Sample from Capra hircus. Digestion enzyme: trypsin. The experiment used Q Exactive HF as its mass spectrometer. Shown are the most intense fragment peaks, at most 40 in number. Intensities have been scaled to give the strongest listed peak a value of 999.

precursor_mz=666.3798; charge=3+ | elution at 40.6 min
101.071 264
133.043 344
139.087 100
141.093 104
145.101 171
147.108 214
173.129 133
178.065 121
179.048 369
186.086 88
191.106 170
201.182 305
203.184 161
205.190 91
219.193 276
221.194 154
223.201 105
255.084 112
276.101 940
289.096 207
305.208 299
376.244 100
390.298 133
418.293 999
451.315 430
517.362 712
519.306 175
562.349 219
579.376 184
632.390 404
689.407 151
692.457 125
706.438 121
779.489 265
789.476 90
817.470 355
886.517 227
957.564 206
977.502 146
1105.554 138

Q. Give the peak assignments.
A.
101.071  Imm-Q
133.043  Imm-C(cam)
186.086  int. GQ
289.096  int. QC[+57.0215]
305.208  intact tag
390.298  a1
418.293  b1
451.315  y1
517.362  b2
562.349  y2-NH3
579.376  y2
632.390  b3
689.407  b4
692.457  y3
779.489  y4
789.476  a5
817.470  b5
977.502  b6
1105.554  b7

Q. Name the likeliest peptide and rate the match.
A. [+304.2054]-LVDGQC[+57.0215]QISLQK[+304.2054]
How sure: almost certain
Also possible: none close

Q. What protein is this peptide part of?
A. Uncharacterized protein (LOC102189753, A0A452FKE5), residues 299 to 310; it is shared, with other genes numbering 1.

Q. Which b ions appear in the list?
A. b1, b2, b3, b4, b5, b6 and b7.

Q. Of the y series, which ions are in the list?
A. y1, y2, y3 and y4.

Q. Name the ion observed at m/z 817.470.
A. The peak at m/z 817.470 comes from b5, that is, the first 5 residues (LVDGQ), charge 1+.